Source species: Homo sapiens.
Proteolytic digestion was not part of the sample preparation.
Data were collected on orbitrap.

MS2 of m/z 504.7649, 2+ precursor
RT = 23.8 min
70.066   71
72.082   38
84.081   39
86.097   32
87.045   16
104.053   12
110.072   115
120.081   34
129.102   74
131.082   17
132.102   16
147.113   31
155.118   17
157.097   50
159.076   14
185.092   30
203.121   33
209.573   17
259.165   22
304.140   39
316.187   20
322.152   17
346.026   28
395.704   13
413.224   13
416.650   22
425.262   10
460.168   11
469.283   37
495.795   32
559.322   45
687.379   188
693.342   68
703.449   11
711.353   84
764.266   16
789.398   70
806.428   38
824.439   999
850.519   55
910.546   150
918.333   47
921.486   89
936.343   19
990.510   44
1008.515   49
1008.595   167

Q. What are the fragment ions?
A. {"immonium P": 70.066, "immonium L/I": 86.097, "immonium H": 110.072, "y1": 132.102, "a2": 157.097, "b2": 185.092, "b3-H2O": 304.140, "y3": 316.187, "b3": 322.152, "b7++": 395.704, "y5": 559.322, "y6": 687.379, "b6": 693.342, "y7-H2O": 806.428, "y7": 824.439, "y8": 921.486}

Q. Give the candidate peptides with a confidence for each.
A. {"SPHQRSPSL": 0.99}

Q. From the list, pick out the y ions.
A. y1, y3, y5, y6, y7 and y8.

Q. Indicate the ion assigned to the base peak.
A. m/z 824.439 is identified as y7, representing the last 7 residues (HQRSPSL), charge 1+.

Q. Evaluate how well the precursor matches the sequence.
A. m/z (calc) = 504.7647; error = +0.4 ppm.

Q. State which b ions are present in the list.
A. b2, b3, b6 and b7.